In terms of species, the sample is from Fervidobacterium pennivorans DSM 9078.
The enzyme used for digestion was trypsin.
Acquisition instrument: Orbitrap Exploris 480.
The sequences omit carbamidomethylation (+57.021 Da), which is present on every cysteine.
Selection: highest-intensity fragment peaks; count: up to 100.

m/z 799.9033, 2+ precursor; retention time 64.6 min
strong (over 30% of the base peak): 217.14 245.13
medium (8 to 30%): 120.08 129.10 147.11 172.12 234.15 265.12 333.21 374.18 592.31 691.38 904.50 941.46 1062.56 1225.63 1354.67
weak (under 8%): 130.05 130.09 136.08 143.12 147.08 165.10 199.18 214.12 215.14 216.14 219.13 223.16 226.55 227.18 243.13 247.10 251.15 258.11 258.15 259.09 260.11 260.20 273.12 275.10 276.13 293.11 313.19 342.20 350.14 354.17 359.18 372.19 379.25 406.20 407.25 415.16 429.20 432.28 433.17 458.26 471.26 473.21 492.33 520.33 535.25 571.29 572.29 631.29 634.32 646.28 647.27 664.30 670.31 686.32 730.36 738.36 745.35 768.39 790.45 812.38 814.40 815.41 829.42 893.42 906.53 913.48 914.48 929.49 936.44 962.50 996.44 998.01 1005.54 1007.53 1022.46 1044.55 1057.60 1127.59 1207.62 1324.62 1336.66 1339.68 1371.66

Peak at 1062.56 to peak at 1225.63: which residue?
They sit 163.07 apart, and that matches tyrosine (Y) (residue mass 163.06).

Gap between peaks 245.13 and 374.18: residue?
Difference 129.05, in line with glutamate (E) (residue mass 129.04).

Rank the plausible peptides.
MIEYGTNVVCVVSK, probability 90%

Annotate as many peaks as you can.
{"a(2)": 217.14, "b(2)": 245.13, "y(10)": 1062.56, "b(3)": 374.18, "y(5)": 592.31, "y(6)": 691.38, "y(1)-H2O": 129.10, "y(11)": 1225.63, "y(2)": 234.15, "y(12)": 1354.67, "y(1)": 147.11, "y(3)": 333.21, "y(8)": 904.50, "internal EY-CO": 265.12, "immonium Y": 136.08, "y(1)-NH3": 130.09, "y(9)": 1005.54, "internal IE": 243.13, "y(7)": 790.45, "internal VVC": 359.18, "y(4)": 432.28, "internal VC": 260.11, "y(12)-H2O": 1336.66, "internal GTNV": 372.19, "internal EY-H2O": 275.10, "internal IE-CO": 215.14, "y(10)-H2O": 1044.55, "internal EY": 293.11, "y(2)-H2O": 216.14, "y(11)-H2O": 1207.62, "internal NV": 214.12, "internal GTN": 273.12, "internal NVV": 313.19, "internal EYG": 350.14, "internal IEY": 406.20}